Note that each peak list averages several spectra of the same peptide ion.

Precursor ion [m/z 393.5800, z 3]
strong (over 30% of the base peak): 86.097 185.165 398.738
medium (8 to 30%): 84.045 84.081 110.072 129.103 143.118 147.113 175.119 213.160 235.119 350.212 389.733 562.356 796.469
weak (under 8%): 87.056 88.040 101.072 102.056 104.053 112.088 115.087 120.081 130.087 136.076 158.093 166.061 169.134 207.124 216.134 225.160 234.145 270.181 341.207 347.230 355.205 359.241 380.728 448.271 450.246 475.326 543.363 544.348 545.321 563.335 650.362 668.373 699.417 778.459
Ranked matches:
1) LVAVPHSKLSK, 99%
PTMs: none; Chemical formula: C54H95N15O14; Calculated monoisotopic mass: 1177.7183 Da; Residues whose order the peaks leave open: L1-V2
Peaks accounted for:
- 84.081: imm. K-NH3
- 86.097: imm. L/I
- 110.072: imm. H
- 129.103: y1-H2O
- 130.087: y1-NH3
- 147.113: y1
- 185.165: a2
- 207.124: int. PH-CO
- 213.160: b2
- 216.134: y2-H2O
- 234.145: y2
- 235.119: int. PH
- 270.181: int. VAV
- 341.207: y6-H2O^2+
- 347.230: y3
- 350.212: y6^2+
- 389.733: y7-H2O^2+
- 398.738: y7^2+
- 448.271: y8^2+
- 450.246: int. PHSK
- 475.326: y4
- 544.348: y5-H2O
- 562.356: y5
- 563.335: int. PHSKL
- 650.362: int. PHSKLS
- 699.417: y6
- 778.459: y7-H2O
- 796.469: y7

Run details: Derived from Escherichia coli. Fragmentation type: HCD.